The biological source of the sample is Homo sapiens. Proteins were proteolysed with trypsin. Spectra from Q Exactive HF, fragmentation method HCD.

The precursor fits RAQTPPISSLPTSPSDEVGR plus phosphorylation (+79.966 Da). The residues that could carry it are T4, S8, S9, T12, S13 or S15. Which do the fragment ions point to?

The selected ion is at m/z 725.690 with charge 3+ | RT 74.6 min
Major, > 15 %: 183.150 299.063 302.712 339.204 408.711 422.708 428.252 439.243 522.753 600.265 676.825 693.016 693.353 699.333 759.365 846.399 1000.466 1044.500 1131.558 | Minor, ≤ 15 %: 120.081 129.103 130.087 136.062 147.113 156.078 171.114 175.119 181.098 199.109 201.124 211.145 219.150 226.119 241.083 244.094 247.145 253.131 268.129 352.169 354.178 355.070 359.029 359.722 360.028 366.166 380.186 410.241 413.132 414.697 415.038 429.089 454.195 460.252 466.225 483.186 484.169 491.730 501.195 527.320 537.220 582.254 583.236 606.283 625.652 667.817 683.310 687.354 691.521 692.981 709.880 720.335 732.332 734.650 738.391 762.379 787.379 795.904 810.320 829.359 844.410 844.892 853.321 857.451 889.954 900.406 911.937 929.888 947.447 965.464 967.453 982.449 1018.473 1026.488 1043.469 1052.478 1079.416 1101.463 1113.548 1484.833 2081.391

Answer: T4 (RAQT[Phospho]PPISSLPTSPSDEVGR). Judged by b6(2+) at 366.166, b7(2+) at 422.708 and b7 at 844.410, the fit is to T4 and not to S8. When tested against b6(2+) at 366.166, b7(2+) at 422.708 and b8(2+) at 466.225, the placement at T4 holds and the placement at S9 does not. It is T4, and not T12, that fits b7(2+) at 422.708, y10(2+) at 522.753 and y10 at 1044.500.

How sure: 0.99
What each peak is:
  1044.500 y10
  522.753 y10(2+)
  759.365 y7
  439.243 b4-H3PO4
  1000.466 b9-H2O
  846.399 y8
  422.708 b7(2+)
  1131.558 b10
  1113.548 b10-H2O
  947.447 y9
  1026.488 y10-H2O
  366.166 b6(2+)
  460.252 y4
  1018.473 b9
  466.225 b8(2+)
  844.410 b7
  537.220 b4
  414.697 y8-H2O(2+)
  175.119 y1
  380.186 y7(2+)